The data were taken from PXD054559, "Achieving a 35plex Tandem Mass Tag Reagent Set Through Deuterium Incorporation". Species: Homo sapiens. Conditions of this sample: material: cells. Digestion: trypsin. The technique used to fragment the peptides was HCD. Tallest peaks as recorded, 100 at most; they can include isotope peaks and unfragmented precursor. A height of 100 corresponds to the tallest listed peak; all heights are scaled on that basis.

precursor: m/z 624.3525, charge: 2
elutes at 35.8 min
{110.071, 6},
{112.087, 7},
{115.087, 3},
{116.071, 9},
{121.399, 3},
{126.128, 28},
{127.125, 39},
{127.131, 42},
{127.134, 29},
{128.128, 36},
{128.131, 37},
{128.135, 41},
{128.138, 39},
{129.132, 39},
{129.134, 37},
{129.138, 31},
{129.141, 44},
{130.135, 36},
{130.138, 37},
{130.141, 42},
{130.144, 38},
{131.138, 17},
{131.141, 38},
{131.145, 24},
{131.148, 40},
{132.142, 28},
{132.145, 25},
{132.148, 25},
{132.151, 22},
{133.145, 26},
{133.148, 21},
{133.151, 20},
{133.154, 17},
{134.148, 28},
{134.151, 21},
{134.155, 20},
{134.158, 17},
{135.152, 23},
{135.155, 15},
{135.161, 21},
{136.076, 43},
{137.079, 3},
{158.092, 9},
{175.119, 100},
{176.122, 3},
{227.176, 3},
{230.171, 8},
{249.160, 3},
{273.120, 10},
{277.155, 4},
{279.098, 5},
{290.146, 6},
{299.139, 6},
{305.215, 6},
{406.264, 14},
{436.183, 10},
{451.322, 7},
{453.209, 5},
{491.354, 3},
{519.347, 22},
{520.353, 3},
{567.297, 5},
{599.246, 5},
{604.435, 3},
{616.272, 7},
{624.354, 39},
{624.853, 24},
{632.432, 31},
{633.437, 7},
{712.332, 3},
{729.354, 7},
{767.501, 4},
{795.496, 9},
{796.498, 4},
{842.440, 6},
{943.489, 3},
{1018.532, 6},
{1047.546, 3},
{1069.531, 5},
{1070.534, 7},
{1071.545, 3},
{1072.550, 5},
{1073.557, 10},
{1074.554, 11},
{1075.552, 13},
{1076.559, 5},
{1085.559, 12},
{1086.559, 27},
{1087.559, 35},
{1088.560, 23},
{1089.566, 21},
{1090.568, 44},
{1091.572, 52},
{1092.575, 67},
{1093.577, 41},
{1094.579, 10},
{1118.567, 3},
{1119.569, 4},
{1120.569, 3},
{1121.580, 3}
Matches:
#1 [+304.2071]-TILYYDR - high
Chemical formula: C52[13C]7H91N11[15N]2O16; Theoretical neutral mass: 1246.6882 Da; Precursor error: +1.8 ppm; Bond coverage: 6 of 6; Source protein: Isoform A of Ketohexokinase (KHK, P50053-2); Location: 109-115; Organism: Homo sapiens
Ion assignments:
112.09  R-17 immonium
126.13  tag reporter
127.13  tag reporter
127.13  tag reporter
127.13  tag reporter
128.13  tag reporter
128.13  tag reporter
128.14  tag reporter
128.14  tag reporter
129.13  tag reporter
129.13  tag reporter
129.14  tag reporter
129.14  tag reporter
130.14  tag reporter
130.14  tag reporter
130.14  tag reporter
130.14  tag reporter
131.14  tag reporter
131.14  tag reporter
131.15  tag reporter
131.15  tag reporter
132.14  tag reporter
132.15  tag reporter
132.15  tag reporter
132.15  tag reporter
133.15  tag reporter
133.15  tag reporter
133.15  tag reporter
133.15  tag reporter
134.15  tag reporter
134.15  tag reporter
134.16  tag reporter
134.16  tag reporter
135.15  tag reporter
135.16  tag reporter
135.16  tag reporter
136.08  Y immonium
137.08  Y immonium isotope
158.09  y_1-17
175.12  y_1
176.12  y_1 isotope
273.12  y_2-17
290.15  y_2
305.22  intact tag
406.26  b_1
436.18  y_3-17
453.21  y_3
491.35  a_2
519.35  b_2
520.35  b_2 isotope
599.25  y_4-17
604.44  a_3
616.27  y_4
624.35  p^2+
624.85  p^2+ isotope
632.43  b_3
633.44  b_3 isotope
712.33  y_5-17
729.35  y_5
767.50  a_4
795.50  b_4
796.50  b_4 isotope
842.44  y_6